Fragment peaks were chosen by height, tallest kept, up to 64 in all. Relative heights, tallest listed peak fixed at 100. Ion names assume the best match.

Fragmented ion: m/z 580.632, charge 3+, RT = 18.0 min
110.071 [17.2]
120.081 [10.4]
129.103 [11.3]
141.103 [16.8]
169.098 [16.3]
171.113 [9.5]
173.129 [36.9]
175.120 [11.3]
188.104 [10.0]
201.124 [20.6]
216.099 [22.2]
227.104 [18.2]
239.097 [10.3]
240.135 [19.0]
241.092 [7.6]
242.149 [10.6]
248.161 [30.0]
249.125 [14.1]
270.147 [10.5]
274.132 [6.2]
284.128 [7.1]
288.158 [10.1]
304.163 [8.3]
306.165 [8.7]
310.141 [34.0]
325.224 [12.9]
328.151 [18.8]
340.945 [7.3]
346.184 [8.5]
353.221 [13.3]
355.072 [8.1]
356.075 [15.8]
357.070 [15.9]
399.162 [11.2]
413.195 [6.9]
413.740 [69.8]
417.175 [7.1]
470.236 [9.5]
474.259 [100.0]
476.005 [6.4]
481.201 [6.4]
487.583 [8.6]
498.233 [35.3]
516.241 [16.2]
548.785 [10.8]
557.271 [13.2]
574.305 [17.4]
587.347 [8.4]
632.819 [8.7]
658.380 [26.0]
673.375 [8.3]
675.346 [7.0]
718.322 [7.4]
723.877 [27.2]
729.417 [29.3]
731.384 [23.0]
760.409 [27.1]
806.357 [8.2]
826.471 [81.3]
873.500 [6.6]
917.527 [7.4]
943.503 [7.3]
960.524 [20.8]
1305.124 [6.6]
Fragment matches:
  248.161 y2 +TK
  474.259 y4 +PE
  587.347 y5 +I
  658.380 y6 +A
  729.417 y7 +A
  826.471 y8 +P
  413.740 y8++
  216.099 b2 +NT
  417.175 b4 +NS
  516.241 b5 +V
  129.103 y1-H2O
  399.162 b4-H2O
  498.233 b5-H2O
  188.104 a2
  141.103 internal AP-CO
  169.098 internal AP
  227.104 internal PE
  240.135 internal APA
  270.147 internal TAP
  310.141 internal PET-H2O
  328.151 internal PET
  353.221 internal PAAI
Proposed sequence: NTNSVPETAPAAIPETK (99%)
Modified residues: none; Calculated monoisotopic mass: 1738.8737 Da; Explained intensity: 55%; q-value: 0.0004; From protein: Double-stranded RNA-specific adenosine deaminase (ADAR, P55265); Protein positions: 368-384; Species: Homo sapiens; Neutral mass: 1738.874 Da; Residues the ladder does not order: N1-T2, N3-S4, P6-A9, P14-E15, T16-K17

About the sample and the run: The material is from Homo sapiens. Recorded for this sample: strain: HepG2; material: cell lysate; extract: biotinylated RNA probe streptavidin pull-down; fraction: gel band 03. The protease here was trypsin. The mass spectrometer was Orbitrap Fusion Lumos.